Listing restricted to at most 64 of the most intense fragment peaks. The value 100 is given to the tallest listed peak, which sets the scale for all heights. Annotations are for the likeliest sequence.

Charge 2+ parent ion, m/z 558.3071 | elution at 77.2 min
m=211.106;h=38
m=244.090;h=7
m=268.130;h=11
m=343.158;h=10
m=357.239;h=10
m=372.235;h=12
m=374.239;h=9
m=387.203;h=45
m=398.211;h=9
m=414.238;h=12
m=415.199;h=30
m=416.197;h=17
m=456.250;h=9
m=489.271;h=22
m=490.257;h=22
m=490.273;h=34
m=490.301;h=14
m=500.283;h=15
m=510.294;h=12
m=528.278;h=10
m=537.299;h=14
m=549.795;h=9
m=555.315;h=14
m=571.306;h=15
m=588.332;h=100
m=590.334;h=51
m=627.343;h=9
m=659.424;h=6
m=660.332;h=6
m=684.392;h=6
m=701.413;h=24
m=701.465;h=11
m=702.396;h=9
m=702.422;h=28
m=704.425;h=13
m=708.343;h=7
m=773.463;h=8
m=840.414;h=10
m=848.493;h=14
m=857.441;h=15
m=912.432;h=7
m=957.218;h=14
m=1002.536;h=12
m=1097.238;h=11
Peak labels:
374.24,y(3) +QVK
489.27,y(4) +D
588.33,y(5) +V
701.41,y(6) +L
848.49,y(7) +F
1002.54,y(9) +N[Ammonia-loss]G
211.11,b(2) +LN[Ammonia-loss]
268.13,b(3) +G
415.20,b(4) +F
528.28,b(5) +L
627.34,b(6) +V
571.31,y(5)-NH3
684.39,y(6)-NH3
387.20,a(4)
500.28,a(5)
549.80,parent-NH3++
244.09,int. DQ
343.16,int. VDQ
Best hit: LN[Ammonia-loss]GFLVDQVK (0.60) or IN[Ammonia-loss]GFLVDQVK (0.15) or other (0.25)
Leucine and isoleucine cannot be told apart here.
Observed mass: 1114.600 Da

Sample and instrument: Taxon: Flavobacterium johnsoniae. Recorded for this sample: medium: CYE medium. Digestion enzyme: trypsin. Spectra were acquired on timsTOF Pro.